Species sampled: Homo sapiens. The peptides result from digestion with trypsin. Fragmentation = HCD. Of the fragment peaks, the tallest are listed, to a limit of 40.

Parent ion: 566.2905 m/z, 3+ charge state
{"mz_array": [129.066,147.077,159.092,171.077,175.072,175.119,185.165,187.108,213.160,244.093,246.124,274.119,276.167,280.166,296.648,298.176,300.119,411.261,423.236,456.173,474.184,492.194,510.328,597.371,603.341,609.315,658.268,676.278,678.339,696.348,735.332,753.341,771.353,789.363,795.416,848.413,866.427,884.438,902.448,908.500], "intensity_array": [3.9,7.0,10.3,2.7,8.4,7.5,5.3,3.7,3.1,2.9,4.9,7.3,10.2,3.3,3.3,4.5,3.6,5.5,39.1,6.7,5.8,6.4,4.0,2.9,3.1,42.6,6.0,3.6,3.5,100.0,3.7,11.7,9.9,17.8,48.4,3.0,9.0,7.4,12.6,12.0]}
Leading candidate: SSSTEPSLLVSWFTR
P(correct): 0.99
Calculated monoisotopic mass: 1695.8468 Da | Precursor mass error: +1.7 ppm | Intensity explained: 90% | Backbone bonds with an ion: 10 of 14 | Protein: Connector enhancer of kinase suppressor of ras 3 (CNKSR3, Q6P9H4) | Protein's organism: Homo sapiens | Measured neutral mass: 1695.850 Da
Peak annotations: {"y1": 175.119, "y2": 276.167, "y3": 423.236, "y4": 609.315, "y5": 696.348, "y6": 795.416, "y7": 908.500, "y10^2+": 603.341, "b2": 175.072, "b5": 492.194, "b7": 676.278, "b8": 789.363, "b9": 902.448, "y4-NH3^2+": 296.648, "y5-H2O": 678.339, "b3-H2O": 244.093, "b5-H2O": 474.184, "b7-H2O": 658.268, "b8-H2O": 771.353, "b9-H2O": 884.438, "a2": 147.077, "int. LV-CO": 185.165, "int. VS": 187.108, "int. LV": 213.160, "int. SW-CO": 246.124, "int. SW": 274.119, "int. PSL-H2O": 280.166, "int. PSL": 298.176, "int. PSLL": 411.261, "int. PSLLV": 510.328, "imm(W)": 159.092}